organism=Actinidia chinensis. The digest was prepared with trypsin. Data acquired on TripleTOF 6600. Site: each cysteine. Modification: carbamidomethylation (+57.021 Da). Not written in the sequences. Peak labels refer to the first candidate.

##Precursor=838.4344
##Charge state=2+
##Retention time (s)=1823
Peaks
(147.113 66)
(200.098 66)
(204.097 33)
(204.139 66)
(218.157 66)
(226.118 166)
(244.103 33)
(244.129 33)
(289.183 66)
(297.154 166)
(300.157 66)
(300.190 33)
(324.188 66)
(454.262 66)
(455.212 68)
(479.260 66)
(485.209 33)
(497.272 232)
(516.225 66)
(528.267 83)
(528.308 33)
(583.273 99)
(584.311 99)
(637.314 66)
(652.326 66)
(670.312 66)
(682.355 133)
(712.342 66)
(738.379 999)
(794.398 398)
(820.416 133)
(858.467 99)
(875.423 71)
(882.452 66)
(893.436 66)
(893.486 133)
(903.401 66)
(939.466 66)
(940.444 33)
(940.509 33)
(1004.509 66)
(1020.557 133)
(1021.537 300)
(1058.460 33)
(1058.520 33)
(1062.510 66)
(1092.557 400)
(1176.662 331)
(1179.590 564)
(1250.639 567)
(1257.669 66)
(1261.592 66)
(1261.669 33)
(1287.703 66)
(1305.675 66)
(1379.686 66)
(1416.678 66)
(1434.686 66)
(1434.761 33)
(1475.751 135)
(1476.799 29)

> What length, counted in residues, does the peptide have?
17 residues in total.

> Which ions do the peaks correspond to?
147.113 → y1
226.118 → int(PQ)
244.129 → int(TAA)
289.183 → y3
297.154 → int(PQA)
479.260 → b5-H2O
497.272 → b5
584.311 → b6
652.326 → y6
738.379 → y15²⁺
794.398 → y8
882.452 → b9
893.486 → y9
1004.509 → y10-NH3
1021.537 → y10
1092.557 → y11
1179.590 → y12
1250.639 → y13
1475.751 → y15

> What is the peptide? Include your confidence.
LSPQASAQVAADFTAAK 0.99

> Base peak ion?
m/z 738.379 corresponds to y15²⁺, i.e. the last 15 residues (PQASAQVAADFTAAK), charge 2+.

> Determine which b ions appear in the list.
b5, b6 and b9.

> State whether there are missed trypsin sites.
None were missed.